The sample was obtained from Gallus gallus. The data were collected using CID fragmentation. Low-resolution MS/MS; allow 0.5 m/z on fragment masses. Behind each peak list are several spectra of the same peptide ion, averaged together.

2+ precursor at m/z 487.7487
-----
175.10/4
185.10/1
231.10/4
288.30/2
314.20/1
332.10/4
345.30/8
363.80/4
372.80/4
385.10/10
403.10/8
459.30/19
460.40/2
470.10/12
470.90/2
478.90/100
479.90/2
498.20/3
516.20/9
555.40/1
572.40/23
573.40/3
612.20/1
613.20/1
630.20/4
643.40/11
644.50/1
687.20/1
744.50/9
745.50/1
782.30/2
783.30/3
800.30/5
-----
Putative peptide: DDTALNGIR
Confidence: very strong, 99%
Formula: C39H67N13O16 | Calculated monoisotopic mass: 973.4829 Da | Explained intensity: 92% | Species: Gallus gallus
Explained peaks:
175.10  y1
288.30  y2
345.30  y3
459.30  y4
572.40  y5
643.40  y6
744.50  y7
372.80  y7(2+)
231.10  b2
332.10  b3
403.10  b4
516.20  b5
630.20  b6
800.30  b8
363.80  y7-18(2+)
385.10  b4-18
498.20  b5-18
782.30  b8-18
783.30  b8-17
478.90  p-18(2+)
460.40  y4 iso1
573.40  y5 iso1
644.50  y6 iso1
745.50  y7 iso1